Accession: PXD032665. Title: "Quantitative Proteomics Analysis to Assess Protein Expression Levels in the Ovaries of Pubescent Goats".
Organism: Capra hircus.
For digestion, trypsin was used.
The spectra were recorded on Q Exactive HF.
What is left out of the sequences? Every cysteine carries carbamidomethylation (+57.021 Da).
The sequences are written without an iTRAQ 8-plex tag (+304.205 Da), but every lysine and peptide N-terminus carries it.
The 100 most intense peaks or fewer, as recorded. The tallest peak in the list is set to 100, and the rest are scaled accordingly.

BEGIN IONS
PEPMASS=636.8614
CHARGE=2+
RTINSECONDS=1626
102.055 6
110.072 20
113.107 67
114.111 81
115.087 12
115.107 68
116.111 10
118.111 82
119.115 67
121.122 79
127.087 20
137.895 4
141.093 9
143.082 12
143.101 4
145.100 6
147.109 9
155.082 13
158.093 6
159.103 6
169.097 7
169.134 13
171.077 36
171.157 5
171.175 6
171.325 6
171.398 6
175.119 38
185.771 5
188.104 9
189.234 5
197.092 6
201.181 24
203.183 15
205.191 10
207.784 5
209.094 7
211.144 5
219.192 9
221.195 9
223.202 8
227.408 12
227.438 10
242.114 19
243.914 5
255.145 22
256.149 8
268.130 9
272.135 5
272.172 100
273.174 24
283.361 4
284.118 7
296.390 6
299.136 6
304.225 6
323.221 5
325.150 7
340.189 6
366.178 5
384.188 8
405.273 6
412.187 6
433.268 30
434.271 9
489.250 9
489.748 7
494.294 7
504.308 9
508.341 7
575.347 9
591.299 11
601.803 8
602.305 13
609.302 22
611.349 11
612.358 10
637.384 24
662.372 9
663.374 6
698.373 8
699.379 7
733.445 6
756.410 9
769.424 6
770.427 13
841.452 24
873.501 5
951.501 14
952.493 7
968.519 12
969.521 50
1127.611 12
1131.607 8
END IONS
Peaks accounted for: 175.119 -> y(1) +R, 272.172 -> y(2) +P, 611.349 -> y(5) +PLE, 698.373 -> y(6) +S, 769.424 -> y(7) +A, 433.268 -> b(1) +Q, 504.308 -> b(2) +A, 575.347 -> b(3) +A, 662.372 -> b(4) +S, 158.093 -> y(1)-NH3, 255.145 -> y(2)-NH3, 384.188 -> y(3)-NH3, 405.273 -> a(1), 340.189 -> PLE internal, 102.055 -> Imm-E, 113.107 -> reporter, 114.111 -> reporter, 115.107 -> reporter, 116.111 -> reporter, 118.111 -> reporter, 119.115 -> reporter, 121.122 -> reporter, 256.149 -> y(2)-NH3 13C, 273.174 -> y(2) 13C, 434.271 -> b(1) 13C, 663.374 -> b(4) 13C
Putative peptide: QAASPLEPR - confident
Chemical formula: C48[13C]7H93N16[15N]O17; Theoretical neutral mass: 1271.7141 Da; Precursor error: -4.6 ppm; Explained intensity: 52%; Bonds covered: 6 of 8; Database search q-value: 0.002; Residues the ladder does not order: P5-E7